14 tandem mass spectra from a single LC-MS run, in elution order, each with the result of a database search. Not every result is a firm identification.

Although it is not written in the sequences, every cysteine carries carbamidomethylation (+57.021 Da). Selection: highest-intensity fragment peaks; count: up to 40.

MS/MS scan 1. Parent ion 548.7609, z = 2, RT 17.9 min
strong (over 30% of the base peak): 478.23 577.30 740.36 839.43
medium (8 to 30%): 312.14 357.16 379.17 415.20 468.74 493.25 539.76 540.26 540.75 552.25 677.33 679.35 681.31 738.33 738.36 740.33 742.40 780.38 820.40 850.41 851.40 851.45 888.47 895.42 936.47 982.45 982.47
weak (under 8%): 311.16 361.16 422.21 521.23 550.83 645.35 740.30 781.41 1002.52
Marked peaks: 357.16 b3, 468.74 y8^2+, 478.23 y4, 539.76 prec-H2O^2+, 540.26 prec-H2O^2+ isotope, 577.30 y5, 740.36 y6, 839.43 y7
Match: CPVYVTSDR (99%)
Observed mass: 1095.507 Da

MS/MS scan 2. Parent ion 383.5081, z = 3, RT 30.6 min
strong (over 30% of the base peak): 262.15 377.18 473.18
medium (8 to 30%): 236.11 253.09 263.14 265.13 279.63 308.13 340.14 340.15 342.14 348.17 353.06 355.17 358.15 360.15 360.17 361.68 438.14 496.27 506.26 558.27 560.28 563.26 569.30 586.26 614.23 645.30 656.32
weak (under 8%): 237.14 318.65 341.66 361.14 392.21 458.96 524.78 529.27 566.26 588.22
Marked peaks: 262.15 y2, 340.14 b3-H2O, 358.15 b3, 360.15 y3-NH3, 377.18 y3, 473.18 b4, 558.27 a5, 563.26 y4, 586.26 b5
Match: GYHDLWDSR (99%)
Observed mass: 1147.502 Da

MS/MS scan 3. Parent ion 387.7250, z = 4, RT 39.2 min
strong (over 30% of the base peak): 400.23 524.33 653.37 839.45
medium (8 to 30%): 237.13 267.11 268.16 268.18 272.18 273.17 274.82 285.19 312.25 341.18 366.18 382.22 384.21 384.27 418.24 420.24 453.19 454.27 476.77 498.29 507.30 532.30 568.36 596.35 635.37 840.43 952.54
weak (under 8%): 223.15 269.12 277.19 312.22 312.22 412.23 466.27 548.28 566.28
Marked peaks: 237.13 HV internal, 267.11 EH internal, 268.18 b2-NH3, 341.18 KDP internal, 366.18 EHV internal, 382.22 b3-H2O, 400.23 b3, 453.19 WEH internal, 476.77 y7^2+, 507.30 y4-NH3, 524.33 y4, 566.28 LWEH internal, 568.36 a5, 596.35 b5, 635.37 y5-H2O, 653.37 y5, 839.45 y6, 952.54 y7
Match: RKDPVLWEHVLR (90%)
Observed mass: 1546.871 Da

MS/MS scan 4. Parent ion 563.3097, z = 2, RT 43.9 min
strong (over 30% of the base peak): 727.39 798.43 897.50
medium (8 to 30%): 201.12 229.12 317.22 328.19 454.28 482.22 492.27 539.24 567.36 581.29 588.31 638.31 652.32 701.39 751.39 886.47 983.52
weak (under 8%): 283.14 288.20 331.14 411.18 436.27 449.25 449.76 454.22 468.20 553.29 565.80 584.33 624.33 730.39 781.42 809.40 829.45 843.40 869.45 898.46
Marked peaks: 201.12 a2, 229.12 b2, 317.22 y3, 328.19 b3, 331.14 VAC internal, 411.18 CIH internal, 436.27 y4-H2O, 449.25 y8^2+, 449.76 y8^2+ isotope, 454.28 y4, 468.20 CIHG internal, 482.22 ACIH internal, 567.36 y5, 727.39 y6, 798.43 y7, 809.40 b7, 897.50 y8
Match: DLVACIHGLK (99%)
Observed mass: 1124.605 Da

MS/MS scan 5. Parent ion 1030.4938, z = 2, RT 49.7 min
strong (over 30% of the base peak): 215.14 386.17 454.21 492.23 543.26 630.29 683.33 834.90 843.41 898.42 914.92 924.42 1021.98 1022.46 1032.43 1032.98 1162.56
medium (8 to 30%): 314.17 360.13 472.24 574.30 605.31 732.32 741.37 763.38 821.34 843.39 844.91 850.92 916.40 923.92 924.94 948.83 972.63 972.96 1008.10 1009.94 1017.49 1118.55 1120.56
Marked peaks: 492.23 y4, 605.31 y5, 972.96 y17^2+, 1021.98 prec-NH3^2+
Match: DNGGAEIQQYHLELEESK (60%)
Observed mass: 2058.973 Da

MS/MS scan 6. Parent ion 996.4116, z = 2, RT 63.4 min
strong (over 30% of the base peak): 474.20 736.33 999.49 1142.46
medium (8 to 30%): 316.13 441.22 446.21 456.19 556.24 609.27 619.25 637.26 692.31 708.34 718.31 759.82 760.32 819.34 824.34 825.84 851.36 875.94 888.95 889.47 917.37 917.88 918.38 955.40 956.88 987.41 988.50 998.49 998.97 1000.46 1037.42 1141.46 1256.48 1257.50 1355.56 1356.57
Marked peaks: 316.13 WE internal, 441.22 y3, 446.21 a4, 456.19 b4-H2O, 474.20 b4, 556.24 y4, 609.27 a5, 619.25 b5-H2O, 637.26 b5, 708.34 a6, 718.31 b6-H2O, 736.33 b6, 759.82 y12^2+, 760.32 y12^2+ isotope, 824.34 y13^2+, 851.36 b7, 917.37 y14^2+, 955.40 y7, 987.41 prec-H2O^2+, 1037.42 b9, 1141.46 y9, 1256.48 y10, 1355.56 y11, 1356.57 y11 isotope
Match: GTWEYVDGEHFDDYMK (99%)
Observed mass: 1990.809 Da

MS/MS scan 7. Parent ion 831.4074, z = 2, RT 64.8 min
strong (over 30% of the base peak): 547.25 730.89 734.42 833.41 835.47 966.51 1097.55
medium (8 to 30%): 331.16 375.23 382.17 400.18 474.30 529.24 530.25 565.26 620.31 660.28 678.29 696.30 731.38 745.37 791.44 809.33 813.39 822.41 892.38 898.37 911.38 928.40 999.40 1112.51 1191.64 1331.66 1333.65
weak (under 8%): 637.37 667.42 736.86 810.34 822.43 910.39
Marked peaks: 331.16 b4, 375.23 y3, 400.18 b5-H2O, 474.30 y4, 547.25 b6-H2O, 565.26 b6, 637.37 y5, 678.29 b7-H2O, 696.30 b7, 734.42 y6, 736.86 y13-NH3^2+, 745.37 y13^2+, 809.33 b8-H2O, 822.41 prec-H2O^2+, 835.47 y7, 910.39 b9-H2O, 911.38 b9-H2O isotope, 928.40 b9, 966.51 y8, 1097.55 y9, 1331.66 y11
Match: TAGTSFMMTPYVVTR (99%)
Observed mass: 1660.800 Da

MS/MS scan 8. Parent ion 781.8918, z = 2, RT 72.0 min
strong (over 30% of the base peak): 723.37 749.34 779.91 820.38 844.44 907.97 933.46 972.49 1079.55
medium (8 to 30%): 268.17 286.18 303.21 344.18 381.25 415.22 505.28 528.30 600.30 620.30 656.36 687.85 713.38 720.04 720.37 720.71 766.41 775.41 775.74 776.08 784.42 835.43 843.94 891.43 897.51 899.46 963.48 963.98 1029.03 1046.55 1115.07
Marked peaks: 344.18 b3, 891.43 y7, 972.49 y8-H2O
Match: TLEQTVQQLMDEK (60%)
Observed mass: 1561.769 Da

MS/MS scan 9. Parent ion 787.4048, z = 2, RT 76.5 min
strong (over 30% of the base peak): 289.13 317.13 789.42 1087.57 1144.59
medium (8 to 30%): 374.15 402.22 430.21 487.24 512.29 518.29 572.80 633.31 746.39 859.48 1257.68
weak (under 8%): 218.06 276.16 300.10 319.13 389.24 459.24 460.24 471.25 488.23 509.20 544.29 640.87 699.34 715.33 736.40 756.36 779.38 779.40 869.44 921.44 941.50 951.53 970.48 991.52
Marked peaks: 218.06 b2, 276.16 y2, 289.13 a3, 317.13 b3, 389.24 y3, 402.22 a4, 430.21 b4, 459.24 a5, 471.25 LIDE internal, 487.24 b5, 518.29 y4, 544.29 y9^2+, 572.80 y10^2+, 633.31 y5, 699.34 PMLIDE internal, 715.33 b7, 746.39 y6, 859.48 y7, 941.50 b9, 1087.57 y9, 1144.59 y10, 1257.68 y11
Match: CGVIGPMLIDEIEK (99%)
Observed mass: 1572.795 Da

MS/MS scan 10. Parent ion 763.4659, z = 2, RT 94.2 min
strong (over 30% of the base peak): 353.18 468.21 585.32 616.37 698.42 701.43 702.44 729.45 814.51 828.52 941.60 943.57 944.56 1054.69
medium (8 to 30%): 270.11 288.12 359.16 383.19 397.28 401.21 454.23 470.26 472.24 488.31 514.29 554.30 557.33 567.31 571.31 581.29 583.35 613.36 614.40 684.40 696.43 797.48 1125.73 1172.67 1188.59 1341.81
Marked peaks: 270.11 ASE-H2O internal, 288.12 ASE internal, 359.16 ASEA internal, 383.19 b4-H2O, 401.21 b4, 454.23 b5-H2O, 470.26 VLQE internal, 472.24 b5, 488.31 y4, 557.33 a6, 567.31 b6-H2O, 585.32 b6, 616.37 y5, 698.42 b7, 729.45 y6, 797.48 b8, 828.52 y7, 941.60 y8, 1054.69 y9, 1125.73 y10, 1341.81 y12
Match: IASEALLVLQELVK (99%)
Observed mass: 1524.917 Da

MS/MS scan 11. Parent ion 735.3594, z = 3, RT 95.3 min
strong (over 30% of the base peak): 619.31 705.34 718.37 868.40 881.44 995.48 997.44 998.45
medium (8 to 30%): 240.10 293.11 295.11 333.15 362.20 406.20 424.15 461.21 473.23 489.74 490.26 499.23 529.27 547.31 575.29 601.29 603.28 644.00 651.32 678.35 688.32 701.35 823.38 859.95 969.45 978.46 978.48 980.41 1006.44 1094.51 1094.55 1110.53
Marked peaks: 293.11 YE internal, 295.11 MY internal, 333.15 b3, 362.20 y3, 406.20 YEL internal, 424.15 MYE internal, 461.21 b4, 473.23 y4-NH3, 490.26 y4, 601.29 y5-H2O, 619.31 y5, 688.32 b6-NH3, 701.35 y6-NH3, 705.34 b6, 718.37 y6, 868.40 b7, 881.44 y7, 969.45 a8, 980.41 b8-NH3, 995.48 y8, 997.44 b8, 998.45 b8 isotope, 1094.55 y9, 1110.53 b9
Match: FGQQLMYELVNYVEQQSK (99%)
Observed mass: 2203.056 Da

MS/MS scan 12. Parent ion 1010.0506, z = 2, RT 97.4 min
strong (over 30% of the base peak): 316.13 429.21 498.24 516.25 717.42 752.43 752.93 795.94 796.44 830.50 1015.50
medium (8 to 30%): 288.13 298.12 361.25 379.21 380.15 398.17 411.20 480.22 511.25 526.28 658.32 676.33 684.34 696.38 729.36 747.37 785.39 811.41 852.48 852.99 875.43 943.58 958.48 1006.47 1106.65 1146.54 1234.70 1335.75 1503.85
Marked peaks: 288.13 a2, 298.12 b2-H2O, 316.13 b2, 411.20 b3-H2O, 429.21 b3, 498.24 b4-H2O, 516.25 b4, 684.34 b6, 752.43 y14^2+, 752.93 y14^2+ isotope, 785.39 b7, 795.94 y15^2+, 796.44 y15^2+ isotope, 852.48 y16^2+, 852.99 y16^2+ isotope, 1234.70 y11, 1335.75 y12, 1503.85 y14
Match: EWISPATGVYIINELVSK (90%)
Protein: Peptidase M14 domain-containing protein (BJG266_LOCUS12754, A0A814WCL8)
Observed mass: 2018.087 Da
Further peaks fit a co-eluting peptide: EQASLFAQMGFDGLFFGR/2 at m/z 1010.99, with 379.21 y3, 526.28 y4, 676.33 b6, 696.38 y6, 747.37 b7, 811.41 y7, 875.43 b8, 958.48 y8, 1006.47 b9, 1015.50 y9, 1146.54 y10

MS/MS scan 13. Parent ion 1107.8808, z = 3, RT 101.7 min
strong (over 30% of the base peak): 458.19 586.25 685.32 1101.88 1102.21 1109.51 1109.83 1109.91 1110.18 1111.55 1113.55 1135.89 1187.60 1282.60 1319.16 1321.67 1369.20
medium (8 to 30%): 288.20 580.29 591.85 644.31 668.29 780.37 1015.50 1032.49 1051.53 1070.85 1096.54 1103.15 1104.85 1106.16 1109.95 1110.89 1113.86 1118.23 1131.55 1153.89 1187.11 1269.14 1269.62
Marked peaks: 288.20 y2, 458.19 b4, 580.29 y9^2+, 586.25 b5, 644.31 y10^2+, 668.29 b6-NH3, 685.32 b6, 1051.53 y17^2+, 1101.88 prec-H2O^3+, 1102.21 prec-NH3^3+, 1187.11 y20^2+, 1269.62 y10-H2O, 1319.16 y22^2+
Match: LNDDQVTYSALEMLNTLLQPMHLDYDLR (90%)
Observed mass: 3320.621 Da

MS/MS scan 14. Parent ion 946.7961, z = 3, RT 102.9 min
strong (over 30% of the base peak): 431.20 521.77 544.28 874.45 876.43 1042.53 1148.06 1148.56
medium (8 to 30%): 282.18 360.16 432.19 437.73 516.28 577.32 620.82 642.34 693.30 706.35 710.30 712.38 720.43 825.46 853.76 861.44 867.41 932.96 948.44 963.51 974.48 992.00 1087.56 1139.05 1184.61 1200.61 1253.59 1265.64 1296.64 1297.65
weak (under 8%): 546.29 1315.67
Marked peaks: 282.18 PAL internal, 360.16 b3, 431.20 b4, 437.73 y8^2+, 516.28 a5, 521.77 y10^2+, 544.28 b5, 706.35 y6, 710.30 PFCFGT internal, 712.38 PALPWF internal, 867.41 y16-H2O^2+, 874.45 y8, 876.43 y16^2+, 932.96 y17^2+, 974.48 b8, 1042.53 y10, 1087.56 b9, 1139.05 y20-H2O^2+, 1148.06 y20^2+, 1148.56 y20^2+ isotope, 1184.61 b10, 1200.61 y12
Match: DFPALPWFLPFCFGTPAPADTMIAR (90%)
Protein: Uncharacterized protein (XAT740_LOCUS4690, A0A813V258)
Observed mass: 2837.366 Da

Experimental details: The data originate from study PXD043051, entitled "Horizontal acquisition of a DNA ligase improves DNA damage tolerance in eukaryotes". The sample was obtained from Adineta vaga. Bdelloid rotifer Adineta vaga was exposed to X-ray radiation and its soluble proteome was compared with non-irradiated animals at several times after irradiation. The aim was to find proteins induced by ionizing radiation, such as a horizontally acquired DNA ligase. Enzyme used for proteolysis: trypsin. The mass spectrometer was timsTOF Pro.